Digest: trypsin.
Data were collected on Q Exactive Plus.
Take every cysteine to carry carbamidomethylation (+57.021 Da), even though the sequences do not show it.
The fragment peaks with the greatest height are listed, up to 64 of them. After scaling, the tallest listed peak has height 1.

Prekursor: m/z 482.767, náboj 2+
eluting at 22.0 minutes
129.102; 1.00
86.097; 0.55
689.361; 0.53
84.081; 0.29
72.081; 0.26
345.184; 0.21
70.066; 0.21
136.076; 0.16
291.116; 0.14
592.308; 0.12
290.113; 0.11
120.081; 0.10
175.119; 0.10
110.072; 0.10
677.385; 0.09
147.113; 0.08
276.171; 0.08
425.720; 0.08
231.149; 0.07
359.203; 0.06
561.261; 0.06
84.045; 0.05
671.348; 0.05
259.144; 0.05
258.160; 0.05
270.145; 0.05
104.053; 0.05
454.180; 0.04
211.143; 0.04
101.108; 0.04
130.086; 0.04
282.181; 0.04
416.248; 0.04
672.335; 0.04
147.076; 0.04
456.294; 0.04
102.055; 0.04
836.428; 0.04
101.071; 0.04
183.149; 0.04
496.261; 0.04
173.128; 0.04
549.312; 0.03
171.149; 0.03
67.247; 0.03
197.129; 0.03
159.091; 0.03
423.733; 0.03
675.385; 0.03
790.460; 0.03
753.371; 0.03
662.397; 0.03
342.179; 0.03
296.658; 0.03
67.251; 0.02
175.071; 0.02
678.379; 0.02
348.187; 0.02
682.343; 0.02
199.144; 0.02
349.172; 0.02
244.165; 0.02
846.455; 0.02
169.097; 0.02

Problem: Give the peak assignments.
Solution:
ion	m/z
y1	147.113
y3	348.187
y5	592.308
y5++	296.658
y6	689.361
y6++	345.184
y7	836.428
b2	276.171
y1-H2O	129.102
y1-NH3	130.086
y6-H2O	671.348
y6-NH3	672.335
b2-H2O	258.160
b2-NH3	259.144
a1	101.108
internal FPP	342.179
imm(P)	70.066
imm(K-NH3)	84.081
imm(F)	120.081

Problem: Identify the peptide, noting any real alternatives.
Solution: KFPPFSNK - 99%

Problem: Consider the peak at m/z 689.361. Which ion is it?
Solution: That's y6 at m/z 689.361, in other words the last 6 residues (PPFSNK), charge 1+.